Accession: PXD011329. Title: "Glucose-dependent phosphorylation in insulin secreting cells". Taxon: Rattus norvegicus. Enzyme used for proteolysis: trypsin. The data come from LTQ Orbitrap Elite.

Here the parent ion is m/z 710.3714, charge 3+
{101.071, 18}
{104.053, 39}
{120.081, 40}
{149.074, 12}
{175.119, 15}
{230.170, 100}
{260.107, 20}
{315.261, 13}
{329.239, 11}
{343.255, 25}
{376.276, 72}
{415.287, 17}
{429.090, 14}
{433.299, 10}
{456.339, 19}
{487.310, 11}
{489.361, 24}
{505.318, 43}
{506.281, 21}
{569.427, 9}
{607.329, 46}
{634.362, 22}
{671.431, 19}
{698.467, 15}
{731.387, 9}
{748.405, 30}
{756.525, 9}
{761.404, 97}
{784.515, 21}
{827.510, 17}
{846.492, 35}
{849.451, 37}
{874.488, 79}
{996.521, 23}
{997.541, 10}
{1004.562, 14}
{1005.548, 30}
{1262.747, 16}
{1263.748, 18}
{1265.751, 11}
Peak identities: 376.276: y1+; 505.318: y2+; 634.362: y3+; 748.405: y4+; 849.451: y5+; 996.521: y6+; 506.281: b2+; 607.329: b3+; 761.404: b5+; 874.488: b6+; 487.310: y2-H2O+; 846.492: a6+; 260.107: internal-MQ; 101.071: Q immonium; 104.053: M immonium; 120.081: F immonium; 230.170: intact tag
Rank 1: [TMT6plex]-FETPGIMQFTNEEK[TMT6plex]
Confidence: 99%
Mods: a TMT 6/10/11-plex tag on the N-terminus and a TMT 6/10/11-plex tag on K14
Formula: C90[13C]8H151N19[15N]2O29S
Error: +0.3 ppm
Matched intensity: 67%
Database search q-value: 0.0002
Species: Rattus norvegicus
Neutral mass: 2128.092 Da
Order not fixed by the main ion series: F1-E2, P4-G5, M7-Q8